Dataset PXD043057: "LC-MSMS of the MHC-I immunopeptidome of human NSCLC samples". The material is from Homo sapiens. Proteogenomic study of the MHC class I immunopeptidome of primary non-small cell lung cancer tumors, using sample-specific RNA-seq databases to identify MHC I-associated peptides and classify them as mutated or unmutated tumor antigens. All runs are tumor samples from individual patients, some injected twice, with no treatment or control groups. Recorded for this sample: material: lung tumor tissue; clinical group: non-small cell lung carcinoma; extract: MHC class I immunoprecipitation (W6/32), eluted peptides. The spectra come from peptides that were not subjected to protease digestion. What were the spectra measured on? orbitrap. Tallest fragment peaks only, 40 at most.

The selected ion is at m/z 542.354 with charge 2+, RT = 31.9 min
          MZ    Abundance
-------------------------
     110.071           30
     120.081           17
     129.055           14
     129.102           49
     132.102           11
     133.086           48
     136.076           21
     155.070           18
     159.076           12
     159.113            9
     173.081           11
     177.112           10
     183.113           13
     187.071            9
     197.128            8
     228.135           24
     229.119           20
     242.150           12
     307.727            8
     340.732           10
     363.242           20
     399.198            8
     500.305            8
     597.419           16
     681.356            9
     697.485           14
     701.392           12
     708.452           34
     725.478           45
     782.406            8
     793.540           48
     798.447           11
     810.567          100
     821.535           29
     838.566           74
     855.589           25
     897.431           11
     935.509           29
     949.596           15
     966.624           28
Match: KRKLAQLQV (confidence 99%)
Chemical formula: C48H90N16O12
Protein match: NF-kappa-B essential modulator (IKBKG, Q9Y6K9)
Precursor neutral mass: 1082.693 Da
Residues whose order the peaks leave open: K1-A5
Matched peaks:
597.419 → b5
725.478 → b6 +Q
363.242 → b6²⁺
838.566 → b7 +L
966.624 → b8 +Q
228.135 → y2-H2O
229.119 → y2-NH3
708.452 → b6-NH3
821.535 → b7-NH3
949.596 → b8-NH3
697.485 → a6
810.567 → a7